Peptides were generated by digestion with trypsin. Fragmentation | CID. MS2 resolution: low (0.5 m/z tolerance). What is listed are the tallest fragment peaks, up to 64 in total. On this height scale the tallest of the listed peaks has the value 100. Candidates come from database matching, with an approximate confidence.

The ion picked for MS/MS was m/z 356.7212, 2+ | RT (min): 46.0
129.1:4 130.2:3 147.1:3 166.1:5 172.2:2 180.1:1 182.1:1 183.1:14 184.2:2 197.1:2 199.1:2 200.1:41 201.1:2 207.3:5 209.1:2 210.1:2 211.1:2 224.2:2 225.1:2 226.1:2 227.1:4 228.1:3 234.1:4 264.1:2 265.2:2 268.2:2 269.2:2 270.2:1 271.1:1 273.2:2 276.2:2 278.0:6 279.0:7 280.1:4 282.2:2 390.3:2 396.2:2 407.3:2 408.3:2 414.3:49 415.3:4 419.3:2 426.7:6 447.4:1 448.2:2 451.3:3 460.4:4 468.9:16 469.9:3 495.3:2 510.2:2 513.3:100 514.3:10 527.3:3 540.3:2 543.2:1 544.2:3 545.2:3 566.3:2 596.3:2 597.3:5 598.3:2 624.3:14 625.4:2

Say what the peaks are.
  147.1 y_1+ +K
  414.3 y_4+ +PGL
  513.3 y_5+ +V
  200.1 b_2+ +AQ
  129.1 y_1-H2O+
  624.3 y_6-NH3+
  183.1 b_2-NH3+
  282.2 b_3-NH3+
  415.3 y_4+ isotope
  514.3 y_5+ isotope
  625.4 y_6-NH3+ isotope

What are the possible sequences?
#1 AQVPGLK - strong, 90%

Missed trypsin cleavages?
There are none.

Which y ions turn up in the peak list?
y1, y4 and y5.

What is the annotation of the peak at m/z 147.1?
The peak at m/z 147.1 belongs to y_1+, i.e. the last residue (K), charge 1+.